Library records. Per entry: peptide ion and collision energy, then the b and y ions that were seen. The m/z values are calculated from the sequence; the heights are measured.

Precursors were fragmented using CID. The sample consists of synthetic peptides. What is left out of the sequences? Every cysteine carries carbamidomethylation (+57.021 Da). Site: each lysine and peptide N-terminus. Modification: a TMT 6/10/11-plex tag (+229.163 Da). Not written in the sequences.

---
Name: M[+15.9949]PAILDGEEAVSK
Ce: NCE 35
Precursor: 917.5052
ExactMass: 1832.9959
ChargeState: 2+
mz: [1458.735, 1457.805, 1176.631, 1063.547, 948.520, 886.491, 762.456, 658.380, 633.413, 463.308, 377.206]
intensity: [30, 50, 20, 10, 80, 999, 10, 10, 10, 20, 20]
ion: ["b12", "y12", "y9", "y8", "y7", "b6", "y5", "b4", "y4", "y2", "b1"]

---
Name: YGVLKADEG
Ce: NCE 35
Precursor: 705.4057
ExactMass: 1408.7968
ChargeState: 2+
mz: [1019.665, 1017.578, 960.556, 861.488, 748.404, 667.890, 662.407, 603.368, 549.323, 545.855, 510.336, 450.255, 393.234]
intensity: [10, 80, 10, 60, 40, 190, 30, 999, 50, 70, 110, 30, 40]
ion: ["b5", "y8", "y7", "y6", "y5", "b8^2", "b4", "b7^2", "b3", "b6^2", "b5^2", "b2", "b1"]